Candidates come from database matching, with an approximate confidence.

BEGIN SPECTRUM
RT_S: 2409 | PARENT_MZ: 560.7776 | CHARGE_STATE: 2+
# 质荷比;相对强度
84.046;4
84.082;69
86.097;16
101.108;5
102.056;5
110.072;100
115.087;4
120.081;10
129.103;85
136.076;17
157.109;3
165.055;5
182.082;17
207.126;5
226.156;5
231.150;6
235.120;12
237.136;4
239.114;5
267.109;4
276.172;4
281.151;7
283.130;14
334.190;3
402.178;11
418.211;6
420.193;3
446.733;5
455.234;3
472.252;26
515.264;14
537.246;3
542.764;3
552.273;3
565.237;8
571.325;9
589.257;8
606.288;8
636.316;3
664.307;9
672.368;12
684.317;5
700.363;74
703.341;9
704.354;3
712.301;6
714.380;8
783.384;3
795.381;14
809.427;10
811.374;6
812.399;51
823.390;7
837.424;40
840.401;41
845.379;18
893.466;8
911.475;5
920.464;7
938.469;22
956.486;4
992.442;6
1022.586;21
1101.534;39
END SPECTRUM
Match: KFSENPHVY
Estimated probability: 99%
Competing matches: none found
Modified residues: none
Mass error: +5.1 ppm
Explained intensity: 37%
Cleavages seen: 6 of 8
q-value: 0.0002
From protein: RNA/RNP complex-1-interacting phosphatase (DUSP11, O75319)
Residues: 266-274
Neutral mass: 1119.541 Da
Order taken from the database: S3-N5
Fragment assignments:
* 84.046 = Imm-E-H2O
* 84.082 = Imm-K-NH3
* 101.108 = a1
* 102.056 = Imm-E
* 110.072 = Imm-H
* 120.081 = Imm-F
* 136.076 = Imm-Y
* 182.082 = y1
* 276.172 = b2
* 281.151 = y2
* 334.190 = int PHV
* 418.211 = y3
* 515.264 = y4
* 589.257 = b5-NH3
* 606.288 = b5
* 703.341 = b6
* 840.401 = b7
* 845.379 = y7
* 992.442 = y8

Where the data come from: The sample was prepared from Homo sapiens. Conditions of this sample: extract: MHC class I immunoprecipitated peptides. Digestion protocol: none (no protease). Instrument used: orbitrap.